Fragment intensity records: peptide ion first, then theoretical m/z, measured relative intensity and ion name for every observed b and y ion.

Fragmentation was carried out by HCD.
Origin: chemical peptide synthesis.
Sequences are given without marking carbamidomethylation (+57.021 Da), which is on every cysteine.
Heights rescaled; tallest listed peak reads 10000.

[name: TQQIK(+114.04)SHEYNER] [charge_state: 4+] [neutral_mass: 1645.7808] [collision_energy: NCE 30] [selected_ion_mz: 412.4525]
|No.|peak_mz|rel. int.|Ion|
|:---|:---|:---|:---|
|1|175.119|3899|y1|
|2|230.114|6802|b2|
|3|291.138|300|y4++|
|4|304.162|3501|y2|
|5|358.172|2800|b3|
|6|400.717|300|b6++|
|7|418.204|5601|y3|
|8|424.188|4600|y6++|
|9|430.546|600|y9+++|
|10|448.549|8501|b10+++|
|11|467.704|10000|y7++|
|12|471.256|600|b4|
|13|473.232|600|y10+++|
|14|491.564|5298|b11+++|
|15|581.268|9800|y4|
|16|588.773|5200|y8++|
|17|645.315|1700|y9++|
|18|672.321|3701|b10++|
|19|709.345|300|y10++|
|20|710.310|9902|y5|
|21|847.369|2300|y6|
|22|934.401|3201|y7|

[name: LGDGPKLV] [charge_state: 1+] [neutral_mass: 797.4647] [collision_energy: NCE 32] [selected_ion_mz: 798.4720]
|No.|peak_mz|rel. int.|Ion|
|:---|:---|:---|:---|
|1|171.113|200|b2|
|2|343.161|800|b4|
|3|359.265|500|y3|
|4|440.214|1200|b5|
|5|456.318|2400|y4|
|6|513.340|5000|y5|
|7|568.309|6899|b6|
|8|628.366|1200|y6|
|9|681.393|10000|b7|
|10|685.388|1500|y7|

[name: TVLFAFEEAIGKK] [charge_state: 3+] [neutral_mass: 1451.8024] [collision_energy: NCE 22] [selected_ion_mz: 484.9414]
|No.|peak_mz|rel. int.|Ion|
|:---|:---|:---|:---|
|1|201.123|1801|b2|
|2|314.207|200|b3|
|3|461.256|200|y8++|
|4|496.774|600|y9++|
|5|516.350|100|y5|
|6|570.308|1700|y10++|
|7|626.850|10000|y11++|
|8|645.393|100|y6|
|9|676.385|500|y12++|
|10|774.436|200|y7|
|11|921.504|200|y8|
|12|992.541|400|y9|

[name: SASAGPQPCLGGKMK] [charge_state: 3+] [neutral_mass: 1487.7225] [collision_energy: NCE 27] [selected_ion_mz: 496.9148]
|No.|peak_mz|rel. int.|Ion|
|:---|:---|:---|:---|
|1|147.113|500|y1|
|2|159.076|3701|b2|
|3|246.108|800|b3|
|4|278.153|300|y2|
|5|374.167|300|b5|
|6|445.733|2000|y8++|
|7|463.270|100|y4|
|8|520.291|1300|y5|
|9|558.289|2600|y10++|
|10|586.799|7002|y11++|
|11|599.278|100|b7|
|12|622.318|2700|y12++|
|13|633.375|1000|y6|
|14|665.834|10000|y13++|
|15|701.352|400|y14++|
|16|793.406|700|y7|
|17|890.459|5601|y8|
|18|1018.517|100|y9|

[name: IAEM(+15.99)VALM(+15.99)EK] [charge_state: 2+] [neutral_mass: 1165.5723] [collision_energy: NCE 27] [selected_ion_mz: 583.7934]
|No.|peak_mz|rel. int.|Ion|
|:---|:---|:---|:---|
|1|147.113|700|y1|
|2|185.128|7202|b2|
|3|276.155|1300|y2|
|4|314.171|2500|b3|
|5|353.694|200|y6++|
|6|423.191|4500|y3|
|7|427.212|1899|y7++|
|8|461.206|2300|b4|
|9|491.733|4199|y8++|
|10|527.251|3301|y9++|
|11|536.275|4700|y4|
|12|560.275|1300|b5|
|13|607.312|10000|y5|
|14|631.312|1100|b6|
|15|706.380|6201|y6|
|16|744.396|400|b7|
|17|853.416|3999|y7|
|18|891.431|200|b8|
|19|982.458|4700|y8|
|20|1020.474|200|b9|
|21|1053.495|3899|y9|

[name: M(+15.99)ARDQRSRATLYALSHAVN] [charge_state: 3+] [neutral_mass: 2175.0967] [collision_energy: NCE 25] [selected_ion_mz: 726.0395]
|No.|peak_mz|rel. int.|Ion|
|:---|:---|:---|:---|
|1|490.208|6667|b4|
|2|843.955|10000|y15++|

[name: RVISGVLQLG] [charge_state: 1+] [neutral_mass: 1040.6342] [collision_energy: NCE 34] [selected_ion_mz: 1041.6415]
|No.|peak_mz|rel. int.|Ion|
|:---|:---|:---|:---|
|1|317.182|2554|y3|
|2|369.261|4255|b3|
|3|430.266|1489|y4|
|4|456.293|4680|b4|
|5|513.314|4255|b5|
|6|612.383|5317|b6|
|7|725.467|10000|b7|
|8|853.525|9360|b8|
|9|966.609|8726|b9|

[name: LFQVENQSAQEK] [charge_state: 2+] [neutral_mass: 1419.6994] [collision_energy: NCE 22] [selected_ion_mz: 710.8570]
|No.|peak_mz|rel. int.|Ion|
|:---|:---|:---|:---|
|1|147.113|800|y1|
|2|261.160|2900|b2|
|3|276.155|1200|y2|
|4|389.218|6899|b3|
|5|404.214|1600|y3|
|6|467.217|200|y8++|
|7|475.251|1300|y4|
|8|488.287|2700|b4|
|9|562.283|3201|y5|
|10|580.781|10000|y10++|
|11|617.329|1600|b5|
|12|654.315|3101|y11++|
|13|690.342|1400|y6|
|14|731.372|600|b6|
|15|804.385|4299|y7|
|16|859.431|1000|b7|
|17|933.427|8501|y8|
|18|946.463|500|b8|
|19|1017.500|500|b9|
|20|1032.496|8198|y9|
|21|1145.559|600|b10|
|22|1160.554|3899|y10|
|23|1274.601|700|b11|
|24|1307.623|100|y11|

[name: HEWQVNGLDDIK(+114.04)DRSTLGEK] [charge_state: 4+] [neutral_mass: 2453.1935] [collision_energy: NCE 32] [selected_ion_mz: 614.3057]
|No.|peak_mz|rel. int.|Ion|
|:---|:---|:---|:---|
|1|147.113|700|y1|
|2|267.109|1500|b2|
|3|276.155|100|y2|
|4|291.127|1300|b4++|
|5|333.177|800|y3|
|6|340.661|200|b5++|
|7|397.683|200|b6++|
|8|426.193|1200|b7++|
|9|446.261|400|y4|
|10|453.188|1000|b3|
|11|535.281|200|y13+++|
|12|547.309|200|y5|
|13|574.307|1400|y9++|
|14|581.247|5698|b4|
|15|592.302|100|y15+++|
|16|630.849|1801|y10++|
|17|634.341|200|y6|
|18|680.315|2300|b5|
|19|688.362|2900|y11++|
|20|745.876|10000|y12++|
|21|790.442|700|y7|
|22|794.358|300|b6|
|23|802.418|1500|y13++|
|24|830.929|4399|y14++|
|25|851.379|1400|b7|
|26|887.950|3501|y15++|
|27|905.469|400|y8|
|28|937.484|400|y16++|
|29|1001.514|300|y17++|
|30|1147.607|400|y9|